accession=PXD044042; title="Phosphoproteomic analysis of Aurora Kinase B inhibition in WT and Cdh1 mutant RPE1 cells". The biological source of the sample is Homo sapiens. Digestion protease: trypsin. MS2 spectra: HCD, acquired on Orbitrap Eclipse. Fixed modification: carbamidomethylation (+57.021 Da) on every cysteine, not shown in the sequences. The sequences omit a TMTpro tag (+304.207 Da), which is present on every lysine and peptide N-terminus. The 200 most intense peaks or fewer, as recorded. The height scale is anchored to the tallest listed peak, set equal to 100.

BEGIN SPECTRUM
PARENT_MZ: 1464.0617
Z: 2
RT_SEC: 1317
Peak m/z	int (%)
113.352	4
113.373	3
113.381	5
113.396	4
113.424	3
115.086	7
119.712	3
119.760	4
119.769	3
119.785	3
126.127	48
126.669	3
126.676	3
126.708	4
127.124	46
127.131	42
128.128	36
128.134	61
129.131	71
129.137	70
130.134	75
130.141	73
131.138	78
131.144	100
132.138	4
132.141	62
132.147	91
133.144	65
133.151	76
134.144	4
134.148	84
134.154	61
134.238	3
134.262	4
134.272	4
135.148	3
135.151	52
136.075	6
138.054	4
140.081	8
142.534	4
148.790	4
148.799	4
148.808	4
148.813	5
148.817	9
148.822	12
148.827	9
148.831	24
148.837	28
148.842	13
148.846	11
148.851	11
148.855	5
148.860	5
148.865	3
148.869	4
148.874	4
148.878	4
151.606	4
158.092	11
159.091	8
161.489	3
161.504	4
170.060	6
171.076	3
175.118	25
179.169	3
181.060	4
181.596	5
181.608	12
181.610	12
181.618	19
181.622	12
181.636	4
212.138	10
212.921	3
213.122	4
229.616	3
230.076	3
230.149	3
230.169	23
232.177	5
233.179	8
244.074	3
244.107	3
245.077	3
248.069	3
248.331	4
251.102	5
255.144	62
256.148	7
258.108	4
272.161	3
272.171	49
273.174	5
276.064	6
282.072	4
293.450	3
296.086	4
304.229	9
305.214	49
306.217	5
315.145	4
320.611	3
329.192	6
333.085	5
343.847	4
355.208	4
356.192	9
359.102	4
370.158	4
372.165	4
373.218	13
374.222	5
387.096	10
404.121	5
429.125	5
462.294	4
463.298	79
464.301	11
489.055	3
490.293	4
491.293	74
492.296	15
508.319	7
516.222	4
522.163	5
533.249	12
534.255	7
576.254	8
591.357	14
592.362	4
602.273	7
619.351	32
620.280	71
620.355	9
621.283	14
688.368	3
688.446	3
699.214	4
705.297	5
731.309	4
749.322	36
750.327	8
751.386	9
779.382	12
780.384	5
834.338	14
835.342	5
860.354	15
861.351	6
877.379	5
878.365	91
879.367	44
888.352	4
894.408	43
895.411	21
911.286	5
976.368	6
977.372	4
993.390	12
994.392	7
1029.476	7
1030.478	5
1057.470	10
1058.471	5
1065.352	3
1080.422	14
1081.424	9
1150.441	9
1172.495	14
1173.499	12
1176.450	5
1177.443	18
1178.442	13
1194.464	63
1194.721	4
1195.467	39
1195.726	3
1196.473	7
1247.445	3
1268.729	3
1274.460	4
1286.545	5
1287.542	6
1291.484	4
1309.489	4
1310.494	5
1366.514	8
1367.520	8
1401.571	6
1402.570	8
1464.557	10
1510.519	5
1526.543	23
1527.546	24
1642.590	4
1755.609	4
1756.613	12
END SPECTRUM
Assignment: WQCDYDNDCGDNSDEESCTPR
Conf.: 0.99
Error: +1.8 ppm
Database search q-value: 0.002
Residues whose order the peaks leave open: none
Marked peaks: 175.118 is y1 | 272.171 is y2 | 373.218 is y3 | 533.249 is y4 | 620.280 is y5 | 749.322 is y6 | 878.365 is y7 | 993.390 is y8 | 1080.422 is y9 | 1194.464 is y10 | 1309.489 is y11 | 1366.514 is y12 | 1526.543 is y13 | 1755.609 is y15 | 491.293 is b1 | 619.351 is b2 | 779.382 is b3 | 894.408 is b4 | 1057.470 is b5 | 1172.495 is b6 | 1286.545 is b7 | 1401.571 is b8 | 158.092 is y1-NH3 | 255.144 is y2-NH3 | 355.208 is y3-H2O | 356.192 is y3-NH3 | 516.222 is y4-NH3 | 602.273 is y5-H2O | 731.309 is y6-H2O | 860.354 is y7-H2O | 976.368 is y8-NH3 | 1176.450 is y10-H2O | 1177.443 is y10-NH3 | 1291.484 is y11-H2O | 877.379 is b4-NH3 | 463.298 is a1 | 591.357 is a2 | 751.386 is a3 | 1029.476 is a5 | 230.076 is int. DN | 245.077 is int. DE | 248.069 is int. SC | 276.064 is int. CD | 333.085 is int. DCG | 404.121 is int. QCD | 136.075 is immonium Y | 159.091 is immonium W | 305.214 is tag ion | 126.127 is reporter | 127.124 is reporter | 127.131 is reporter | 128.128 is reporter | 128.134 is reporter | 129.131 is reporter | 129.137 is reporter | 130.134 is reporter | 130.141 is reporter | 131.138 is reporter | 131.144 is reporter | 132.138 is reporter | 132.141 is reporter | 132.147 is reporter | 133.144 is reporter | 133.151 is reporter | 134.144 is reporter | 134.148 is reporter | 134.154 is reporter | 135.148 is reporter | 135.151 is reporter | 256.148 is y2-NH3 M+1 | 273.174 is y2 M+1 | 306.217 is tag ion M+1 | 374.222 is y3 M+1 | 464.301 is a1 M+1 | 492.296 is b1 M+1 | 534.255 is y4 M+1 | 592.362 is a2 M+1 | 620.355 is b2 M+1 | 621.283 is y5 M+1 | 750.327 is y6 M+1 | 780.384 is b3 M+1 | 861.351 is y7-H2O M+1 | 879.367 is y7 M+1 | 895.411 is b4 M+1 | 977.372 is y8-NH3 M+1 | 994.392 is y8 M+1 | 1030.478 is a5 M+1 | 1058.471 is b5 M+1 | 1081.424 is y9 M+1 | 1173.499 is b6 M+1 | 1178.442 is y10-NH3 M+1 | 1195.467 is y10 M+1 | 1196.473 is y10 M+2 | 1287.542 is b7 M+1 | 1310.494 is y11 M+1 | 1367.520 is y12 M+1 | 1402.570 is b8 M+1 | 1527.546 is y13 M+1